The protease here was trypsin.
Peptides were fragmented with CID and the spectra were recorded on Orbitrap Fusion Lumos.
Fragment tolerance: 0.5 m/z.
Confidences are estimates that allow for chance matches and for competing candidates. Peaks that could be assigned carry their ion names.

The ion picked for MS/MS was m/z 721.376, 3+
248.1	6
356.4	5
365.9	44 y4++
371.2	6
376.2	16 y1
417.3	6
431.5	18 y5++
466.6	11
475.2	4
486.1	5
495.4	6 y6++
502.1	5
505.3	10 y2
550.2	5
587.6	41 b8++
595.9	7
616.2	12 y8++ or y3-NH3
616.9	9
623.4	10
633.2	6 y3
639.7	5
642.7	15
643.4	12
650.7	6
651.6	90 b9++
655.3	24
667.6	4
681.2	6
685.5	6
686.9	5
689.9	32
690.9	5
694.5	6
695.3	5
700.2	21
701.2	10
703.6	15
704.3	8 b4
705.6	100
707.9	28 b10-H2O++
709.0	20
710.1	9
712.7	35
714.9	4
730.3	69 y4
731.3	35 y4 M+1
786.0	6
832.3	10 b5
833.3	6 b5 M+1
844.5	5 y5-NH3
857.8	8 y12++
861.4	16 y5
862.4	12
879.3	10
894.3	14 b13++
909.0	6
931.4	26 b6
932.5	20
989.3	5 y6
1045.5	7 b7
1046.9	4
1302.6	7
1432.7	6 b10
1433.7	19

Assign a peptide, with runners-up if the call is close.
[+229.1629]-SMQQQVNQQMPQEK[+229.1629] (confident)